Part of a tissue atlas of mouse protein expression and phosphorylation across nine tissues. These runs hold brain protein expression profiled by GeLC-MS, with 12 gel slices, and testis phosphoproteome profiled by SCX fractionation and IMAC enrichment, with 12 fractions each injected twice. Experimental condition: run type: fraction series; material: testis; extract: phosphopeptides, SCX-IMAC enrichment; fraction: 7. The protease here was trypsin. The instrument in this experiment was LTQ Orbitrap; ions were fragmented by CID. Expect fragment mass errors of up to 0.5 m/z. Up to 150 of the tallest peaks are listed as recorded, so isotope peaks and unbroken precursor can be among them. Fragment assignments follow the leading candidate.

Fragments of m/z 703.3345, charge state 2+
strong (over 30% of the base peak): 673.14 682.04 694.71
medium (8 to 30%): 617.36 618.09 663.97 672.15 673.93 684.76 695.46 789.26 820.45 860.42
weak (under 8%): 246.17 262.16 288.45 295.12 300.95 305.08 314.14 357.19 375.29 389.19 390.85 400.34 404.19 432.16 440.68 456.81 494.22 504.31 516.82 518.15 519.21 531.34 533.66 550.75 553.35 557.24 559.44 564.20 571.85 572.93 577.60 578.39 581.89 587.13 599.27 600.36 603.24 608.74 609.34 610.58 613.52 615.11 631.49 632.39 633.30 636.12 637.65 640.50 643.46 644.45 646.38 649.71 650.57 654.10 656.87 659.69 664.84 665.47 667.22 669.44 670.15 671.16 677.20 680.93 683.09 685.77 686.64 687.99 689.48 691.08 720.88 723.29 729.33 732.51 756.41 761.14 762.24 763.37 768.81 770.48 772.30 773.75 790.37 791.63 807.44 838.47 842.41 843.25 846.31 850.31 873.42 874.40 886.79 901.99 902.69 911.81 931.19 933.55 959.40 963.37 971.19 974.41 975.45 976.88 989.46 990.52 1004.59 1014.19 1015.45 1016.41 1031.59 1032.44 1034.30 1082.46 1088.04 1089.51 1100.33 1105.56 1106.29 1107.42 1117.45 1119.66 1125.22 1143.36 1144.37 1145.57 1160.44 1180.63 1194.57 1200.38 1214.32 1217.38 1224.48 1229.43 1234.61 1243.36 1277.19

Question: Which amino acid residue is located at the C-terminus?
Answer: Lysine (K)

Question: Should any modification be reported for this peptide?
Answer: Yes, list carbamylation on the N-terminus.

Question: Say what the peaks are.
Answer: 246.17 y2 | 375.29 y3 | 504.31 y4 | 617.36 y5 | 860.42 y7 | 974.41 y8 | 1234.61 y10 | 618.09 y10++ | 300.95 b2 | 432.16 b3 | 789.26 b6 | 1160.44 b9 | 357.19 y3-H2O | 599.27 y5-H2O | 772.30 b6-NH3 | 1143.36 b9-NH3 | 404.19 a3 | 694.71 precursor-H2O++ | 790.37 b6 13C | 975.45 y8 13C | 1144.37 b9-NH3 13C

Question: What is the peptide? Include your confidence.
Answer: [Carbamyl]-QEMNKDLEEVK
Assignment confidence: highly likely